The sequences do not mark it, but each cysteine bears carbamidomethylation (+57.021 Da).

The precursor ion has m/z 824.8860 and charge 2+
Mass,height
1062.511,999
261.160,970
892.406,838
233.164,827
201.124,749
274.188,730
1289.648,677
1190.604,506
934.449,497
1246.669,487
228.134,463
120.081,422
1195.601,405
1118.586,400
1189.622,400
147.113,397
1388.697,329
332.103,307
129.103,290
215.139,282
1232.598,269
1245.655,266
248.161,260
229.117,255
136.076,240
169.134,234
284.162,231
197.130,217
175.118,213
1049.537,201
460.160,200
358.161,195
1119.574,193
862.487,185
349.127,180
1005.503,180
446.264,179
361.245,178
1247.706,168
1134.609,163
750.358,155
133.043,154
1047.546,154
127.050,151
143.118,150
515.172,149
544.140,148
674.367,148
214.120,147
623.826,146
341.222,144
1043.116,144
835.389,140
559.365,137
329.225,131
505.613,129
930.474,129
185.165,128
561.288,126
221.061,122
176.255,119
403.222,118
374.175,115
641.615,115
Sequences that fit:
1. CGNQAALMELDDALK: about even
2. CGNQAAIMELDDALK: about even
Assigned peaks (top candidate): 934.449: y8; 1118.586: y10; 1189.622: y11; 147.113: y1; 332.103: b3; 129.103: y1-H2O; 460.160: b4; 446.264: y4; 133.043: a1; 1047.546: y9; 674.367: y6; 561.288: y5

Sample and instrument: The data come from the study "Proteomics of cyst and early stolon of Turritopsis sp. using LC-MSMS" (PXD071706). Sample conditions: organism: Turritopsis sp; material: early stolon; treatment: mechanical injury. The protease here was trypsin. Instrument used: LTQ Orbitrap. Fragmentation used: HCD.